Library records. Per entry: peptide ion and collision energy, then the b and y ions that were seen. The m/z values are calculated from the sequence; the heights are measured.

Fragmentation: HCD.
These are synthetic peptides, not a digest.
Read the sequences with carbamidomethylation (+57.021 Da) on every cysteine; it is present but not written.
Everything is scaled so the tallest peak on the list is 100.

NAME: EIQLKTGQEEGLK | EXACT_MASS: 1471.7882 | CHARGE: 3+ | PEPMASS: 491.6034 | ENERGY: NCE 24
|Ion m/z|RA [%]|Annotation|
|-----|-----|-----|
|147.113|7|y1+|
|243.134|7|b2+|
|317.218|8|y3+|
|431.219|8|y8++|
|446.261|9|y4+|
|495.267|81|y9++|
|551.809|100|y10++|
|575.304|19|y5+|
|615.838|81|y11++|
|672.380|3|y12++|
|703.362|4|y6+|
|760.384|12|y7+|
|861.431|26|y8+|
|989.526|4|y9+|
END

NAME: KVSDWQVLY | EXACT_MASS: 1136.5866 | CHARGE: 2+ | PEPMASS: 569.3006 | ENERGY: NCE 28
|Ion m/z|RA [%]|Annotation|
|-----|-----|-----|
|182.081|42|y1+|
|295.165|29|y2+|
|308.658|2|b5++|
|315.203|1|b3+|
|372.687|24|b6++|
|394.234|1|y3+|
|422.222|10|b7++|
|430.230|3|b4+|
|478.764|1|b8++|
|744.367|48|b6+|
|843.436|100|b7+|
|956.520|38|b8+|
END

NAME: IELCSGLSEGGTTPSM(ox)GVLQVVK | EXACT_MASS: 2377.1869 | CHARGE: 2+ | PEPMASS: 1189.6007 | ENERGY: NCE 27
|Ion m/z|RA [%]|Annotation|
|-----|-----|-----|
|147.113|7|y1+|
|243.134|14|b2+|
|246.181|12|y2+|
|356.218|10|b3+|
|473.308|16|y4+|
|516.249|11|b4+|
|586.392|21|y5+|
|603.281|6|b5+|
|660.302|19|b6+|
|685.461|2|y6+|
|742.482|14|y7+|
|773.386|23|b7+|
|803.411|2|y16++|
|860.418|7|b8+|
|889.518|5|y8+|
|931.980|2|y19++|
|976.550|2|y9+|
|989.461|15|b9+|
|1011.995|10|y20++|
|1046.482|11|b10+|
|1068.537|11|y21++|
|1073.602|100|y10+|
|1103.504|6|b11+|
|1133.059|2|y22++|
|1174.650|30|y11+|
|1204.551|6|b12+|
|1275.698|15|y12+|
|1305.599|12|b13+|
|1332.719|20|y13+|
|1389.741|52|y14+|
|1518.783|21|y15+|
|1605.815|41|y16+|
|1718.899|6|y17+|
|1775.921|12|y18+|
END

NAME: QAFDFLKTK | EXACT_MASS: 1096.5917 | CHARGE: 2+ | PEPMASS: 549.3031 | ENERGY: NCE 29
|Ion m/z|RA [%]|Annotation|
|-----|-----|-----|
|147.113|39|y1+|
|200.103|46|b2+|
|248.160|80|y2+|
|318.708|6|y5++|
|347.171|15|b3+|
|376.255|55|y3+|
|449.755|37|y7++|
|462.198|5|b4+|
|476.250|4|b8++|
|485.274|10|y8++|
|489.340|47|y4+|
|609.267|2|b5+|
|636.408|82|y5+|
|751.435|77|y6+|
|898.503|100|y7+|
|951.493|8|b8+|
|969.540|24|y8+|
END

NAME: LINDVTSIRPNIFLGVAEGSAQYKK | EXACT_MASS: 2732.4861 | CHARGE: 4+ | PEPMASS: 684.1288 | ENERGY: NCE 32
|Ion m/z|RA [%]|Annotation|
|-----|-----|-----|
|147.113|29|y1+|
|227.175|80|b2+|
|275.208|10|y2+|
|341.218|14|b3+|
|391.214|8|y7++|
|438.271|14|y3+|
|455.735|8|y8++|
|456.245|22|b4+|
|491.254|35|y9++|
|540.788|8|y10++|
|542.295|10|y15+++|
|555.314|6|b5+|
|566.330|10|y4+|
|569.299|24|y11++|
|625.841|12|y12++|
|637.367|12|y5+|
|668.883|10|b12++|
|693.385|6|y19+++|
|699.375|4|y13++|
|724.399|16|y6+|
|727.067|24|y20+++|
|742.417|6|b13++|
|743.393|6|b7+|
|760.090|6|y21+++|
|781.420|82|y7+|
|798.432|18|y22+++|
|812.938|6|y15++|
|827.470|10|b15++|
|836.447|47|y23+++|
|861.465|8|y16++|
|874.141|10|y24+++|
|910.463|63|y8+|
|939.515|6|y17++|
|981.500|100|y9+|
|996.057|6|y18++|
|1039.573|12|y19++|
|1080.568|16|y10+|
|1090.097|43|y20++|
|1137.590|65|y11+|
|1139.631|24|y21++|
|1250.674|16|y12+|
END